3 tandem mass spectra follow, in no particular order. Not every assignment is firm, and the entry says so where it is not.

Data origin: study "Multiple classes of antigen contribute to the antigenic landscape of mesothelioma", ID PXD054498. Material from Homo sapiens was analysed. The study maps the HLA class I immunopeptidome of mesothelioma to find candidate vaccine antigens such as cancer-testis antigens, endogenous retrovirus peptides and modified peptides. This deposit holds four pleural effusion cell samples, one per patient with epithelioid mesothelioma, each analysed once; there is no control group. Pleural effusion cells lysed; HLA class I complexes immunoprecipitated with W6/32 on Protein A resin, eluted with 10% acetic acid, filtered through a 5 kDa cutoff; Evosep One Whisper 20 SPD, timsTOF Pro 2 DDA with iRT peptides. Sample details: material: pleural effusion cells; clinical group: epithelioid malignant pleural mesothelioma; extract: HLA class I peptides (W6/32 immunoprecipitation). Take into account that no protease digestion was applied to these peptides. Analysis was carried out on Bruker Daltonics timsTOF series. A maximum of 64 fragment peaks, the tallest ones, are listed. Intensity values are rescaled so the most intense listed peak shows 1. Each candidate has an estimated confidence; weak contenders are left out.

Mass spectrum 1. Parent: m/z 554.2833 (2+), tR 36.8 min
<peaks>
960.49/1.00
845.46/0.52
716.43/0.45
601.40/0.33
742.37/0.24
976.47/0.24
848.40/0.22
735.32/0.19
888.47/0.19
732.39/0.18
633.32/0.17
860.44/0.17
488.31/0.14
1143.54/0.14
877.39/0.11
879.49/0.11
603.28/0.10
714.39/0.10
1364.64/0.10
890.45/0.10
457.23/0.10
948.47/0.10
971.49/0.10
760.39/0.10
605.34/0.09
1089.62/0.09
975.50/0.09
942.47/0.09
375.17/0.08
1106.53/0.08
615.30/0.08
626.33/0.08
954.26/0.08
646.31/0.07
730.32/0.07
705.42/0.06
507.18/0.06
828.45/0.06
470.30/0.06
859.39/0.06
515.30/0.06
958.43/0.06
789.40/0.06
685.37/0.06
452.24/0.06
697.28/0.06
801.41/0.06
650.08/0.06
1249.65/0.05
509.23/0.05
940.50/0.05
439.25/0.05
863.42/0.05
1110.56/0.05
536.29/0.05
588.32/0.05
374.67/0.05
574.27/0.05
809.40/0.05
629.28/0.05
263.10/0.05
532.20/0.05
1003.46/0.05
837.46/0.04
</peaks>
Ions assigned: 488.31: y4+; 601.40: y5+ +L; 716.43: y6+ +D; 845.46: y7+ +E; 960.49: y8+ +D; 263.10: b2+ +FD; 507.18: b4+ +ED; 877.39: b7+ +LRT; 976.47: b8+ +V; 470.30: y4-H2O+; 828.45: y7-NH3+; 942.47: y8-H2O+; 859.39: b7-H2O+; 958.43: b8-H2O+; 948.47: a8+
Best match: FDEDLRTVL, 99%

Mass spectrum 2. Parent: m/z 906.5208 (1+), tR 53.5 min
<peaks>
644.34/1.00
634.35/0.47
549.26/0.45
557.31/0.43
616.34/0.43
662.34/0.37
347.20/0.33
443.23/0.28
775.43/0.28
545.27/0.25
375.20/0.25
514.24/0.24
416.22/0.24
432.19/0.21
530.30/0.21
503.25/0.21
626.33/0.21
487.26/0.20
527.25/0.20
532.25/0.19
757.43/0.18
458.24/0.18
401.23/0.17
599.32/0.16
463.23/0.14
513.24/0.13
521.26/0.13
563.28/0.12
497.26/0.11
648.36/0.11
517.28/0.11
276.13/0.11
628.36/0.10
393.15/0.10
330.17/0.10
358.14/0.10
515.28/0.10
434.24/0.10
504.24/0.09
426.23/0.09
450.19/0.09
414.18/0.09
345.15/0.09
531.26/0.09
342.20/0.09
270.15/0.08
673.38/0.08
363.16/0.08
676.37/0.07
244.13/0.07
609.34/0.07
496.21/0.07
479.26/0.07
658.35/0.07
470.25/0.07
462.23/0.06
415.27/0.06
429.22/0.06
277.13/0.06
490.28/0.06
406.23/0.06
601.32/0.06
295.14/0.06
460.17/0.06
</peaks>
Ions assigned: 276.13: b3+ +FAG; 375.20: b4+ +V; 462.23: b5+ +S; 549.26: b6+ +S; 662.34: b7+ +I; 775.43: b8+ +I; 531.26: b6-H2O+; 644.34: b7-H2O+; 347.20: a4+; 434.24: a5+; 521.26: a6+; 634.35: a7+; 244.13: internal-GVS
Best match: FAGVSSIIL, 75% / FQSVSLLL, 10% / FKASEVLL, 10%

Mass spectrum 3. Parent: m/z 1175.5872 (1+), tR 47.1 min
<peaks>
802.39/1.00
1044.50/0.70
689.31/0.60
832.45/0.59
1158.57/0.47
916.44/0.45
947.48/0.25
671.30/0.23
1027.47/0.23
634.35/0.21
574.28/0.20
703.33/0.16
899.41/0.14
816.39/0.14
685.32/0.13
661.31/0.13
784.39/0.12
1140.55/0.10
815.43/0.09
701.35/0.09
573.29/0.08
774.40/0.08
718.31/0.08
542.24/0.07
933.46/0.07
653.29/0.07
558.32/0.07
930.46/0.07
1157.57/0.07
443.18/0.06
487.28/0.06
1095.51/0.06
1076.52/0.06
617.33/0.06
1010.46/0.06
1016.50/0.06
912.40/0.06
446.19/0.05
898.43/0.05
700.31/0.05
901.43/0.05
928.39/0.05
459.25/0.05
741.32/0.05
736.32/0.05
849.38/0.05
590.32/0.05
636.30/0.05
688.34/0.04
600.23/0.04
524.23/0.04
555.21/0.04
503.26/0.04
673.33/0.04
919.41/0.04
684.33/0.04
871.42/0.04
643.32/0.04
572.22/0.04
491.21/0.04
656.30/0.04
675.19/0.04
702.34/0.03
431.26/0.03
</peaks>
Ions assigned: 487.28: y4+; 634.35: y5+ +F; 832.45: y7+ +PT; 947.48: y8+ +D; 1076.52: y9+ +E; 542.24: b5+; 689.31: b6+ +F; 802.39: b7+ +L; 916.44: b8+ +N; 1044.50: b9+ +Q; 617.33: y5-NH3+; 815.43: y7-NH3+; 930.46: y8-NH3+; 524.23: b5-H2O+; 671.30: b6-H2O+; 784.39: b7-H2O+; 898.43: b8-H2O+; 899.41: b8-NH3+; 1027.47: b9-NH3+; 661.31: a6+; 774.40: a7+; 1016.50: a9+; 1157.57: prec-H2O+; 1158.57: prec-NH3+; 503.26: internal-FLNQ; 573.29: internal-PTFLN; 701.35: internal-PTFLNQ
Best match: VEDPTFLNQL, 99%